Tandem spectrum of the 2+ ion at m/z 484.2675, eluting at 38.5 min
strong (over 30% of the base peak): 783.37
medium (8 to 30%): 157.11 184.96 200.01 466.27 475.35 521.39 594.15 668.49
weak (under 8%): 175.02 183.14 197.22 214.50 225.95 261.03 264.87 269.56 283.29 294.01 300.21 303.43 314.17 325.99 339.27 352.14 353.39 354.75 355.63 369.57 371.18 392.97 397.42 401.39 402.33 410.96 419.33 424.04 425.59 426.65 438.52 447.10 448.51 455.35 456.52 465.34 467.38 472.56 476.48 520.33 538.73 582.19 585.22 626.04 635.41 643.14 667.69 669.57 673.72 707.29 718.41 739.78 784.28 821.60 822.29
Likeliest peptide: AIDFFINK (prob. 99%)
Mods: none
Calculated monoisotopic mass: 966.5175 Da
Matched intensity: 61%
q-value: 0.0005
Observed mass: 966.520 Da
Identified fragments: 157.11 -> a2; 184.96 -> b2; 261.03 -> y2; 300.21 -> b3; 447.10 -> b4; 475.35 -> parent-H2O^2; 521.39 -> y4; 594.15 -> b5; 668.49 -> y5; 669.57 -> y5 iso1; 707.29 -> b6; 783.37 -> y6; 784.28 -> y6 iso1

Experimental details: Organisms in this study: Acetobacterium wieringae and Anaerotignum neopropionicum DSM 3847. The sample: strain: Acetobacterium wieringae strain JM + Anaerotignum neopropionicum DSM 3847; material: cell pellet; treatment: carbon monoxide with 20 mM acetate; medium: basal medium with 1 mM formate, 0.1 g/L yeast extract, 20 mM acetate, CO/N2/CO2 (50:30:20) headspace; time: day 15; extract: SDS lysate, in-gel trypsin digest; fraction: gel slice 3. The enzyme used for digestion was trypsin. The mass spectrometer used was LTQ Orbitrap, with CID as the fragmentation method. Fragment masses are of low resolution, good to about 0.5 m/z.